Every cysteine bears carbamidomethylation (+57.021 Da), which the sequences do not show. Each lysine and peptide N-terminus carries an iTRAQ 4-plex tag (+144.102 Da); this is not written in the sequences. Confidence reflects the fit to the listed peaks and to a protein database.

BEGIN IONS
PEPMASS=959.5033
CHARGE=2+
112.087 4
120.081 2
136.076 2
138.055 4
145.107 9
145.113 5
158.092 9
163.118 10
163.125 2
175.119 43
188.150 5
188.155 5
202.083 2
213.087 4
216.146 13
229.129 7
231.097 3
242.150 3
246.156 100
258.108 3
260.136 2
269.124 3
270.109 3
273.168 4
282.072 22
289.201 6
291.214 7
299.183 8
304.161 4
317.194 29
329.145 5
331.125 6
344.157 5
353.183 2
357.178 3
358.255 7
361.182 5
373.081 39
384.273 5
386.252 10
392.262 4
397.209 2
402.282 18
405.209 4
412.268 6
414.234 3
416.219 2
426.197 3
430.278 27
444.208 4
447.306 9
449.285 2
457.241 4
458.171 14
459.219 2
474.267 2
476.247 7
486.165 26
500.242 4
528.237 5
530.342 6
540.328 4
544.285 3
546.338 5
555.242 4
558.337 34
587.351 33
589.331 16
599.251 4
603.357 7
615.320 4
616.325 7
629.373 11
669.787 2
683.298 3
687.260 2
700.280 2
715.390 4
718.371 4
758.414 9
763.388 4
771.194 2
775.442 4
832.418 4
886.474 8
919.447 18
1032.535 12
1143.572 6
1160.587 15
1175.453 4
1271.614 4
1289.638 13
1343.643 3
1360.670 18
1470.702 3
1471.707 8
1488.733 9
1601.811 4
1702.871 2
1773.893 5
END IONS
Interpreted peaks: 175.119 y1; 558.337 b4; 317.194 b2; 430.278 b3; 919.447 y8; 402.282 a3; 1360.670 y12; 589.331 y5; 1160.587 y10; 1289.638 y11; 216.146 b1; 1032.535 y9; 629.373 b5; 758.414 b6; 1488.733 y13; 158.092 y1-NH3; 1471.707 y13-NH3; 299.183 b2-H2O; 886.474 b7; 476.247 y4; 1143.572 y10-NH3; 530.342 a4; 412.268 b3-H2O; 289.201 a2; 331.125 internal SNE; 188.150 a1; 329.145 internal QAE; 405.209 y3; 1271.614 y11-H2O; 213.087 internal TE-H2O; 718.371 y6; 304.161 y2; 1601.811 y14; 112.087 immonium R-NH3; 832.418 y7; 540.328 b4-H2O; 444.208 internal LSNE; 242.150 internal LQ; 414.234 internal TLQA; 1343.643 y12-NH3; 357.178 internal NEL; 258.108 internal EQ; 231.097 internal TE; 459.219 y4-NH3; 1702.871 y15; 202.083 internal SN
Peptide call: ATLQAEQLSNELATER, 99%
Theoretical neutral mass: 1916.9925 Da; Backbone bonds with an ion: 15 of 15; From protein: Myosin-11 (Myh11, O08638); Taxon: Mus musculus; Measured neutral mass: 1916.992 Da; Residues whose order the peaks leave open: none

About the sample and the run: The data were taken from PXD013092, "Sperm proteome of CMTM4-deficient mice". Sample origin: Mus musculus. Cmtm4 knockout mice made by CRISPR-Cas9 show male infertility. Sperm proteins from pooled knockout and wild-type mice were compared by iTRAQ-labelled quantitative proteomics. Cleavage enzyme: trypsin. Acquired on Q Exactive.